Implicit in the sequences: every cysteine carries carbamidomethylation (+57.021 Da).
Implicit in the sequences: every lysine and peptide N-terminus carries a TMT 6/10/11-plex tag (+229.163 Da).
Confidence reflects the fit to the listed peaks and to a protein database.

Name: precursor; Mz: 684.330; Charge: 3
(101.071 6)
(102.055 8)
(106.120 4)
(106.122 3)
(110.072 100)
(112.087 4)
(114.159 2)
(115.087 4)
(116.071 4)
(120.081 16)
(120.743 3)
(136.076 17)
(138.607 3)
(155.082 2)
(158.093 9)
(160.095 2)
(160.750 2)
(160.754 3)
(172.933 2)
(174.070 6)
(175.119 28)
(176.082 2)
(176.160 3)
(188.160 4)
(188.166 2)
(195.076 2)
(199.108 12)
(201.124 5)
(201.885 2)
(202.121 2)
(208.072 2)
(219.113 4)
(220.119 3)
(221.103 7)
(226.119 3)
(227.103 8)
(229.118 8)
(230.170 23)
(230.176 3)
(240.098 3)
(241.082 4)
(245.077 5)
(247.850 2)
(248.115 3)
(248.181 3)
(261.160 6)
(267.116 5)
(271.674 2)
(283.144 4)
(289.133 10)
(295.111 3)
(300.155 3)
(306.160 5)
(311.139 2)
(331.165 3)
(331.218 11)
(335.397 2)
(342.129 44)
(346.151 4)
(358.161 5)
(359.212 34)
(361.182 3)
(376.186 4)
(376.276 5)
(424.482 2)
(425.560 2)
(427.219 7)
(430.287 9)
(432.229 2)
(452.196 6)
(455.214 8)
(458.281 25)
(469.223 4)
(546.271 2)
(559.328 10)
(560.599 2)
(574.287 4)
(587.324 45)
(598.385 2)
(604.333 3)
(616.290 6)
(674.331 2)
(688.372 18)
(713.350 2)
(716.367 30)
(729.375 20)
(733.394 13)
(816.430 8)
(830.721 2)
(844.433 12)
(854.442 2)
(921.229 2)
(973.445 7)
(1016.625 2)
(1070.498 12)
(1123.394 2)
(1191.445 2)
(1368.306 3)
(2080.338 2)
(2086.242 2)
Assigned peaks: y1 +R at 175.119 | y2 +M at 306.160 | y3 +Y at 469.223 | y4 +F at 616.290 | y5 +L at 729.375 | y7 +ED at 973.445 | y8 +P at 1070.498 | b1 +E at 359.212 | b2 +V at 458.281 | b3 +E at 587.324 | b4 +E at 716.367 | b5 +Q at 844.433 | y1-NH3 at 158.093 | y2-NH3 at 289.133 | y3-NH3 at 452.196 | a1 at 331.218 | a2 at 430.287 | a3 at 559.328 | a4 at 688.372 | a5 at 816.430 | int PE-CO at 199.108 | int VE-CO at 201.124 | int PE at 227.103 | int VE at 229.118 | int ED at 245.077 | int LF at 261.160 | int YM-CO at 267.116 | int FY-CO at 283.144 | int YM at 295.111 | int FY at 311.139 | int PED at 342.129 | int VEE at 358.161 | int DLF at 376.186 | int PEDL at 455.214 | Q immonium at 101.071 | E immonium at 102.055 | H immonium at 110.072 | R-NH3 immonium at 112.087 | F immonium at 120.081 | Y immonium at 136.076 | intact tag at 230.170
Best match: EVEEQHPEDLFYMR
Estimated probability: 99%
Modified residues: only the fixed ones
Elemental formula: C88[13C]4H136N21[15N]O29S
Theoretical neutral mass: 2049.9669 Da
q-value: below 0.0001
From protein: Ubiquitin carboxyl-terminal hydrolase (Uch, P35122)
Position in protein: 73-86
Taxon: Drosophila melanogaster
Order not shown by the fragments: E8-D9

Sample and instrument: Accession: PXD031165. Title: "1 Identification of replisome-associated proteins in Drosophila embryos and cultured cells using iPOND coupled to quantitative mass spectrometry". The analysed material came from Drosophila melanogaster. EdU pulse (about 10 min) or thymidine chase (30 min), formaldehyde fixation, click biotinylation, streptavidin capture; trypsin digestion, TMT10plex labelling, MudPIT LC-MS/MS on Exploris 480 (embryos) or Q Exactive HF (S2 cells), Proteome Discoverer search results. Experimental condition: material: whole embryos; time: 3-5 h after egg laying (post-MZT); extract: iPOND streptavidin pull-down of EdU-labelled nascent chromatin; multiplexed conditions: EdU pulse and thymidine chase replicates. For digestion, trypsin was used. Ion dissociation was performed by HCD.